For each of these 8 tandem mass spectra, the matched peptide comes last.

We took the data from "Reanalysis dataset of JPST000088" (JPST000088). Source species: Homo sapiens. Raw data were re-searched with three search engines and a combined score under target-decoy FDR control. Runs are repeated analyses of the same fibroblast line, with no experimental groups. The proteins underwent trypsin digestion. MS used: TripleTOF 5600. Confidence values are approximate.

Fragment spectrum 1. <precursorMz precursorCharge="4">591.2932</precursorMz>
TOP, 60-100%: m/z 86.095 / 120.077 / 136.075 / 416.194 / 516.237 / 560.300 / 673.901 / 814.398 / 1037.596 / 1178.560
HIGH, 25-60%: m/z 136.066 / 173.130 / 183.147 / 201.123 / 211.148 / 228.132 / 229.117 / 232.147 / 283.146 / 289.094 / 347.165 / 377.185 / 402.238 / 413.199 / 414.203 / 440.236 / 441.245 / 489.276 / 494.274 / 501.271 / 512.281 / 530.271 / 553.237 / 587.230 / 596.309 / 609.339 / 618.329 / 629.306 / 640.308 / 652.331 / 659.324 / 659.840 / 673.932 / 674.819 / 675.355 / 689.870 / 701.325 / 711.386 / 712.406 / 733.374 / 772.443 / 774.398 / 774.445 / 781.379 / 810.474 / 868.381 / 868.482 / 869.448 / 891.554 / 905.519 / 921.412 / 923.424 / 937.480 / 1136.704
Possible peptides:
1) TVGLGDAISAEGLFYSEVHPHY (fairly confident, 90%)
Theoretical neutral mass: 2361.1277 Da
Share of listed intensity explained: 20%
Protein match: ADP-dependent glucokinase (ADPGK, Q9BRR6)
Fragment annotation: 86.095 L/I immonium | 136.075 Y immonium | 173.130 a2 | 201.123 b2 | 416.194 y3 | 516.237 y8^2 | 596.309 b7-18 | 652.331 y5 | 674.819 y11^2 | 868.381 y7

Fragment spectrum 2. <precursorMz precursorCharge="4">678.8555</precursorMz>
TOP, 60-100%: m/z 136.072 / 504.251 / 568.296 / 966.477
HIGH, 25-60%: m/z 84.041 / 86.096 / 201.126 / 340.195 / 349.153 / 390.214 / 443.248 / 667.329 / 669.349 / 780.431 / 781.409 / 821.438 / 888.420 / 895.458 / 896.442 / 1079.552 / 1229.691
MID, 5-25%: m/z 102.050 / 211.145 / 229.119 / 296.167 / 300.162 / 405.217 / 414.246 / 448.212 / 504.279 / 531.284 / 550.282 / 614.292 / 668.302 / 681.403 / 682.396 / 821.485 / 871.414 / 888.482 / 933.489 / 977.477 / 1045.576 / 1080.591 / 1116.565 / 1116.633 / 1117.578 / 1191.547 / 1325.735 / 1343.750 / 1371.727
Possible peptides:
1) YGQVTPLEIDILYQLADLYNASGR (fairly confident, 90%)
Theoretical neutral mass: 2711.3806 Da
Share of listed intensity explained: 32%
Protein match: Electrogenic aspartate/glutamate antiporter SLC25A12, mitochondrial (SLC25A12, O75746)
Fragment annotation: 86.096 L/I immonium | 349.153 b3 | 390.214 y4 | 405.217 int(LYQ) | 448.212 b4 | 504.251 y5 | 531.284 y10-18^2 | 667.329 y6 | 871.414 b8-17 | 966.477 y9 | 1079.552 y10 | 1116.565 b10 | 1325.735 b12-17

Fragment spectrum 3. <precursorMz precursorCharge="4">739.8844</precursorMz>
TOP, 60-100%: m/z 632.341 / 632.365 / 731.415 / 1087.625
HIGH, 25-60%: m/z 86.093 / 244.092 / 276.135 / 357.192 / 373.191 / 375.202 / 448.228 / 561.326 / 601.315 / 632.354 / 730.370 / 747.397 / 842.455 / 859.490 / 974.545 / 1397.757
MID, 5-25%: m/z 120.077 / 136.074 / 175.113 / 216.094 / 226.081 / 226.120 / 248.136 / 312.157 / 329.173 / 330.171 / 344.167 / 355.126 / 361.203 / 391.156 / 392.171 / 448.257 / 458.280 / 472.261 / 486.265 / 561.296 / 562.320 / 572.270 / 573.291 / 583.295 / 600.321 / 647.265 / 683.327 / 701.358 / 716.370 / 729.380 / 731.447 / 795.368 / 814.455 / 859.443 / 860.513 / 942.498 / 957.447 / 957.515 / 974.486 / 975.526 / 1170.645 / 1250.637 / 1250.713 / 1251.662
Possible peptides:
1) QFVPQFISQLQNEFYLDQVALSWR (fairly confident, 90%)
Theoretical neutral mass: 2955.4919 Da
Share of listed intensity explained: 37%
Protein match: Collagen alpha-2(VI) chain (COL6A2, P12110)
Fragment annotation: 136.074 Y immonium | 248.136 a2 | 276.135 b2 | 344.167 y2-17 | 357.192 b3-18 | 361.203 y2 | 373.191 int(PQF) | 375.202 b3 | 448.228 y3 | 472.261 b4 | 583.295 b5-17 | 600.321 b5 | 632.354 y5 | 729.380 b6-18 | 730.370 b6-17 | 731.415 y6 | 842.455 b7-18 | 859.490 y7 | 1170.645 b10-18 | 1250.637 y10

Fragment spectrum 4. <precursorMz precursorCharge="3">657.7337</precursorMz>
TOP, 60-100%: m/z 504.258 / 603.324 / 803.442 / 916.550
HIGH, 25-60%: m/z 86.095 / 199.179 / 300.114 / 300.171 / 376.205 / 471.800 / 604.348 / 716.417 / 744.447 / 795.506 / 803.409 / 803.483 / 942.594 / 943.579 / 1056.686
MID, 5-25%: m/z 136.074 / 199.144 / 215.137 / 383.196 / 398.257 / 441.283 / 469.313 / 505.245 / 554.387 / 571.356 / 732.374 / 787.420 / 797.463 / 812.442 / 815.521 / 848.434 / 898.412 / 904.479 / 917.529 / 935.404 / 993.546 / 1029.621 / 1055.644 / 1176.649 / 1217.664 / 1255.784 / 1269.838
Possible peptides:
1) VVNKLIQFLISLVQSNR (confident, 99%)
Theoretical neutral mass: 1970.1677 Da
Share of listed intensity explained: 44%
Protein match: Heat shock factor protein 1 (HSF1, Q00613)
Fragment annotation: 86.095 L/I immonium | 199.144 b2 | 398.257 b7^2 | 441.283 b4 | 469.313 int(NKLI) | 471.800 b8^2 | 504.258 y4 | 603.324 y5 | 716.417 y6 | 795.506 b7 | 803.442 y7 | 942.594 b8 | 1029.621 y9 | 1055.644 b9 | 1255.784 b11

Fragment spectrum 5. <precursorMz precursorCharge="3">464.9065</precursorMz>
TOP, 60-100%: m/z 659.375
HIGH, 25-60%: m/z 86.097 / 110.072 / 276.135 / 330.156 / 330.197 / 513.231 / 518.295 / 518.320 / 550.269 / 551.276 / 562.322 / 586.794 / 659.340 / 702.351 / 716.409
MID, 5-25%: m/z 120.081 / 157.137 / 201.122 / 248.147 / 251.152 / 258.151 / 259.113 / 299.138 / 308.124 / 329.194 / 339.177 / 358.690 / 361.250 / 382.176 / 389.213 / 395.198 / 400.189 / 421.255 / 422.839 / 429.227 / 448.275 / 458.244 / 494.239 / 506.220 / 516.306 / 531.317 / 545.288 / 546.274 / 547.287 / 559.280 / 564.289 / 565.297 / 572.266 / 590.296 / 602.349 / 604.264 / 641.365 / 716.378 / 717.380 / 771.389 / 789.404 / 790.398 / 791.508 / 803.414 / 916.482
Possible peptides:
1) FQLSNSGPNSTIK (confident, 99%)
Theoretical neutral mass: 1391.7045 Da
Share of listed intensity explained: 32%
Protein match: Extended synaptotagmin-2 (ESYT2, A0FGR8)
Fragment annotation: 86.097 L/I immonium | 120.081 F immonium | 259.113 b2-17 | 276.135 b2 | 299.138 int(PNS) | 361.250 y3 | 389.213 b3 | 448.275 y4 | 458.244 b4-18 | 494.239 y10-17^2 | 545.288 y5-17 | 562.322 y5 | 590.296 b5 | 641.365 y6-18 | 659.375 y6 | 803.414 y8

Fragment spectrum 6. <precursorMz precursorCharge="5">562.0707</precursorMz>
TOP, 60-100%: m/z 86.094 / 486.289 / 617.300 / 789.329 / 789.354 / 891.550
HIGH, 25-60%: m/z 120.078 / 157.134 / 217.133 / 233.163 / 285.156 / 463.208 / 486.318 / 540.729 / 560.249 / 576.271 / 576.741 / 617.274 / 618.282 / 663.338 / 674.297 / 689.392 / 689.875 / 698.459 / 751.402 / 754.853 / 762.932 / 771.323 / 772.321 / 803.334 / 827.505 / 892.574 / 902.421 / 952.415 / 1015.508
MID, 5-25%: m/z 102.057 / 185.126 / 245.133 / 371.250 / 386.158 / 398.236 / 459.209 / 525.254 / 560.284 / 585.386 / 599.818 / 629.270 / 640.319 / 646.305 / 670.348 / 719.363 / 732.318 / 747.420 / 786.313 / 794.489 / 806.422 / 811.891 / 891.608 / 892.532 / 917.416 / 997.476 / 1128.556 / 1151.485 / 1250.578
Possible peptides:
1) SPHQNVC(cam)EQAVWALGNIIGDGPQC(cam)R (fairly confident, 90%)
Theoretical neutral mass: 2805.3075 Da
Share of listed intensity explained: 29%
Fragment annotation: 86.094 L/I immonium | 102.057 E immonium | 285.156 int(LGN) | 386.158 y7-18^2 | 463.208 y3 | 525.254 y23^5 | 540.729 b9^2 | 617.274 y5 | 646.305 b6-17 | 732.318 y6 | 771.323 y7-18 | 789.329 y7 | 902.421 y8 | 997.476 y9-18 | 1015.508 y9 | 1151.485 b10 | 1250.578 b11

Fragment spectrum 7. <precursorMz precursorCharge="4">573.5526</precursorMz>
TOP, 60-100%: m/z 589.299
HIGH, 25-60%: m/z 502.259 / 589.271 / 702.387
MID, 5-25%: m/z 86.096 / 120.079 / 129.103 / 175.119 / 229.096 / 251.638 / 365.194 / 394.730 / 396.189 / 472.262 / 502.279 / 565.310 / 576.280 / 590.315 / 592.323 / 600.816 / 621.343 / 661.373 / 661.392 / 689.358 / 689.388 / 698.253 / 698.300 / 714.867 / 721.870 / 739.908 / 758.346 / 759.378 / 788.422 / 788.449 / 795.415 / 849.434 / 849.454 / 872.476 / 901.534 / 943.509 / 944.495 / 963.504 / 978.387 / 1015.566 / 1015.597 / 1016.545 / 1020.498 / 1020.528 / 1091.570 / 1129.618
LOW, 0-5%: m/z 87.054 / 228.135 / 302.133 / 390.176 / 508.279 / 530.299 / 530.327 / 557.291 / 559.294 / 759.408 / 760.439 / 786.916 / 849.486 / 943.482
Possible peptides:
1) VAGHPNIVINNAAGNFISPTER (confident, 99%)
Theoretical neutral mass: 2290.1818 Da
Share of listed intensity explained: 58%
Protein match: 2,4-dienoyl-CoA reductase [(3E)-enoyl-CoA-producing], mitochondrial (DECR1, Q16698)
Fragment annotation: 86.096 L/I immonium | 87.054 N immonium | 120.079 F immonium | 175.119 y1 | 228.135 b3 | 229.096 int(NN) | 251.638 y4^2 | 365.194 b4 | 390.176 int(AGNF) | 394.730 b8^2 | 502.259 y4 | 508.279 b10^2 | 565.310 b11^2 | 576.280 b6 | 589.299 y5 | 592.323 b12-17^2 | 600.816 b12^2 | 702.387 y6 | 721.870 b15^2 | 788.449 b8 | 795.415 b16^2 | 849.454 y7 | 901.534 b9 | 963.504 y8 | 1015.566 b10 | 1020.498 y9 | 1129.618 b11

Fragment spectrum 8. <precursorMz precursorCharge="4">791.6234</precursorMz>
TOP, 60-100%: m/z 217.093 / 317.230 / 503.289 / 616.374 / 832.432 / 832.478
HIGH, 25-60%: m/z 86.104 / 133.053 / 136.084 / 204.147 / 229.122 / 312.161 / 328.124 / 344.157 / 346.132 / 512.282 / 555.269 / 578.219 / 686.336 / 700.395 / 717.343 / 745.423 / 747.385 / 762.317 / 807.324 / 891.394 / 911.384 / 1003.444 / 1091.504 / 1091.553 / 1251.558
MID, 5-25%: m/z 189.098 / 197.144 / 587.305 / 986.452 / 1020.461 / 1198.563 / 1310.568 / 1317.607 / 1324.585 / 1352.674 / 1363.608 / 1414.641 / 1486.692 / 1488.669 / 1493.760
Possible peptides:
1) SEEMTLAQLFLQSEAAYC(cam)C(cam)VSELGELGK (fairly confident, 90%)
Theoretical neutral mass: 3162.4559 Da
Share of listed intensity explained: 30%
Protein match: V-type proton ATPase 116 kDa subunit a 1 (ATP6V0A1, Q93050)
Fragment annotation: 346.132 b3 | 503.289 y5 | 578.219 b5 | 616.374 y6 | 745.423 y7 | 832.432 y8 | 986.452 b9-17 | 1091.553 y10 | 1251.558 y11 | 1414.641 y12